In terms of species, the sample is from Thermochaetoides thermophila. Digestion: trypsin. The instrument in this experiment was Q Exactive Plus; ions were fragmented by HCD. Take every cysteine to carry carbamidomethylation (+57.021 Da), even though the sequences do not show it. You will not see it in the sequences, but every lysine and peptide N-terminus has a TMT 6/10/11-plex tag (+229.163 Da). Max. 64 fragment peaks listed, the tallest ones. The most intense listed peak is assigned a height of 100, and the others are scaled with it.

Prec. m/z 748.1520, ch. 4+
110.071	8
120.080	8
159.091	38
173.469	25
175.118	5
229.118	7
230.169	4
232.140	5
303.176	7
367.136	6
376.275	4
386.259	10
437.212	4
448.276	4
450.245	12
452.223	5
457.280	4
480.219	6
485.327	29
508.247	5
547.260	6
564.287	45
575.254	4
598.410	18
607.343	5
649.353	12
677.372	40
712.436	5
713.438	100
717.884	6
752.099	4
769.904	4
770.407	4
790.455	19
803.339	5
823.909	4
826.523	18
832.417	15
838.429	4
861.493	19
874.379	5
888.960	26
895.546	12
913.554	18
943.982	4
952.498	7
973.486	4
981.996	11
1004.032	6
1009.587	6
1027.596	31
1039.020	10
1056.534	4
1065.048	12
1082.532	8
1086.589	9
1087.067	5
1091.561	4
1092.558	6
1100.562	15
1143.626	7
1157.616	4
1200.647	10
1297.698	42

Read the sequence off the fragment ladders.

The 4+ precursor at m/z 748.1520 corresponds to a neutral mass of 2988.579 Da.

y series, reading in from the C-terminus, initial value water plus a proton (19.018):
y1 175.118: +156.100 = R
y2 232.140: +57.022 = G
y3 303.176: +71.036 = A
y4 450.245: +147.069 = F
y5 564.287: +114.042 = N
y6 677.372: +113.085 = L/I
y7 790.455: +113.083 = L/I
y8 861.493: +71.038 = A
y(n) 1143.626: +282.133 = an unassigned stretch
y(n) 1200.647: +57.021 = G
y(n) 1297.698: +97.051 = P
MH+ - last y ion: 1691.89 = an unassigned stretch

b series, read from the N-terminus, beginning at a proton (1.007):
b(n) 386.259: +385.252 = a gap that fits R, or G + V, after taking off the terminal +229.16 (order open)
b(n) 485.327: +99.068 = V
b(n) 598.410: +113.083 = L/I
b(n) 713.438: +115.028 = D
b(n) 826.523: +113.085 = L/I
b(n) 913.554: +87.031 = S
b(n) 1027.596: +114.042 = N

Between the cleavages of b 1027.596 and y 1297.698, by the precursor mass: 665.30 = an unassigned stretch

Reading, N- to C-terminus: [gap 385.252]VLDLSN[gap 665.30]PG[gap 282.133]ALLNFAGR (unresolved stretches are given as masses). I and L are not distinguished.

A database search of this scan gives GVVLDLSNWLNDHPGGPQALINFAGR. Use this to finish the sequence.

385.252 = [+229.1629]-GV (calculated 385.253)
665.30 = WLNDH (calculated 665.292)
282.133 = GPQ (calculated 282.133)
Total: 2988.577 Da calculated, 2988.579 Da from the precursor.

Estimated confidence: 0.99
Assignments: 713.438 b5 | 564.287 y5 | 1297.698 y13 | 677.372 y6 | 159.091 imm W | 1027.596 b8 | 485.327 b3 | 888.960 y17++ | 861.493 y8 | 790.455 y7 | 826.523 b6 | 913.554 b7 | 598.410 b4 | 1100.562 b19++ | 832.417 y16++ | 649.353 y13++ | 895.546 b7-H2O | 450.245 y4 | 1065.048 b18++ | 981.996 y18++ | 1200.647 y12 | 386.259 b2 | 1039.020 y19++ | 1082.532 y20++ | 110.071 imm H | 120.080 imm F | 303.176 y3 | 952.498 b16++ | 1143.626 y11 | 229.118 int. LD | 1009.587 b8-H2O | 717.884 y14++ | 367.136 int. NDH | 547.260 y5-NH3 | 480.219 int. LNDH | 508.247 int. PGGPQA | 175.118 y1 | 232.140 y2 | 823.909 y16-NH3++ | 1056.534 b18-NH3++ | 943.982 b16-NH3++ | 230.169 whole tag | 838.429 b13-NH3++ | 973.486 y18-NH3++ | 1091.561 b19-H2O++ | 437.212 int. PGGPQ